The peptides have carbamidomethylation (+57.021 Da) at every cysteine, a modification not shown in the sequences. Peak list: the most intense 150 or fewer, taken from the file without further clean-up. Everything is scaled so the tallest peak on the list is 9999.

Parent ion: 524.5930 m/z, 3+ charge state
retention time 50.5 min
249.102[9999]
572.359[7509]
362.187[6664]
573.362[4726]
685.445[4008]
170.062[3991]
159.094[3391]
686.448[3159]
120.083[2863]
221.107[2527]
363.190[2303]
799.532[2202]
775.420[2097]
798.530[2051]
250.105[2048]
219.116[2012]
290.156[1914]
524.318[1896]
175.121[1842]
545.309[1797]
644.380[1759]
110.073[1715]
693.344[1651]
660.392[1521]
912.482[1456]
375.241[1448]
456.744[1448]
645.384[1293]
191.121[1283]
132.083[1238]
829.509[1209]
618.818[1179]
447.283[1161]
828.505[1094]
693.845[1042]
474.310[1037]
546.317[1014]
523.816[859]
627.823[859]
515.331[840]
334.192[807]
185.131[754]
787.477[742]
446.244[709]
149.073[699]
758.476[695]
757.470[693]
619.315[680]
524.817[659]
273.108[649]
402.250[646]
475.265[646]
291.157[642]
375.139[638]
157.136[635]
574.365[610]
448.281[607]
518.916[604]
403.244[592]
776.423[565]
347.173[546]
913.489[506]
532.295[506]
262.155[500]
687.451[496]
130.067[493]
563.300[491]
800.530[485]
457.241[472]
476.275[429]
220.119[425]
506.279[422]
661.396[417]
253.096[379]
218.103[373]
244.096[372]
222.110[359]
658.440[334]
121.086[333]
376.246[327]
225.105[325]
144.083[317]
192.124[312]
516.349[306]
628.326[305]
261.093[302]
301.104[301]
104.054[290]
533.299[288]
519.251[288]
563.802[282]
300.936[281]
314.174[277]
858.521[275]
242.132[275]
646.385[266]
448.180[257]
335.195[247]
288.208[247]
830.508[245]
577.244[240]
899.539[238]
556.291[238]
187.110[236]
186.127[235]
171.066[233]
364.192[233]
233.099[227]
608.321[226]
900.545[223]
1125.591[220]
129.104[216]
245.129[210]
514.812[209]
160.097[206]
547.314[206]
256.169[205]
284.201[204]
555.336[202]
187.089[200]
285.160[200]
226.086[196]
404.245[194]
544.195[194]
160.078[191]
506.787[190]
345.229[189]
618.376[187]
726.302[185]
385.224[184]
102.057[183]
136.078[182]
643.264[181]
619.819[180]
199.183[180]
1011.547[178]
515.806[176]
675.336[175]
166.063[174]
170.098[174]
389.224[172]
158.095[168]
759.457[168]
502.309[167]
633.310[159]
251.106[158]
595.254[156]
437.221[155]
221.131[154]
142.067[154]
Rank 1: WMENVHDWVISR 0.99
Modifications: none
Chemical formula: C71H102N20O19S
Calculated mass: 1570.7351 Da
Share of listed intensity explained: 22%
Cleavages seen: 11 of 11
Source protein: Valine--tRNA ligase (valS, A0AAW8RCY7)
Observed mass: 1570.757 Da
Explained peaks: 175.12 y_1, 262.16 y_2, 375.24 y_3, 474.31 y_4, 660.39 y_5, 775.42 y_6, 912.48 y_7, 456.74 y_7^2+, 1011.55 y_8, 506.28 y_8^2+, 1125.59 y_9, 563.30 y_9^2+, 627.82 y_10^2+, 693.34 y_11^2+, 158.10 y_1-NH3, 245.13 y_2-NH3, 618.82 y_10-H2O^2+, 544.20 b_4-NH3, 643.26 b_5-NH3, 448.18 b_7-NH3^2+, 518.92 parent-NH3^3+, 375.14 int(MEN), 102.06 E immonium, 104.05 M immonium, 110.07 H immonium, 159.09 W immonium, 160.10 W immonium 13C, 376.25 y_3 13C, 519.25 parent-NH3^3+ 13C, 563.80 y_9^2+ 13C, 619.32 y_10-H2O^2+ 13C, 619.82 y_10-H2O^2+ 13C2, 628.33 y_10^2+ 13C, 661.40 y_5 13C, 693.85 y_11^2+ 13C, 776.42 y_6 13C, 913.49 y_7 13C
Likely also present: FAALVVVGDR/2 at m/z 523.81, with 219.12 b_2, 290.16 b_3, 347.17 y_3, 446.24 y_4, 502.31 b_5, 545.31 y_5, 644.38 y_6, 757.47 b_8, 828.51 y_8, 899.54 y_9

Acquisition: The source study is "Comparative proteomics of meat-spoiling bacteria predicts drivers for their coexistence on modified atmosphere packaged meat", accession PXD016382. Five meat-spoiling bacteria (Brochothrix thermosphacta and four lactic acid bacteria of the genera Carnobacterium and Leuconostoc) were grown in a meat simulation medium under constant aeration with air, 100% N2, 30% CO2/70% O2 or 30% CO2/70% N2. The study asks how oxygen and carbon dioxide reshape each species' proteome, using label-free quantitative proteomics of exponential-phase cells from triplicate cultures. Conditions of this sample: material: bacterial cells; medium: meat simulation medium; time: exponential growth phase. The peptides result from digestion with trypsin. Recorded with HCD fragmentation (instrument: Q Exactive HF-X).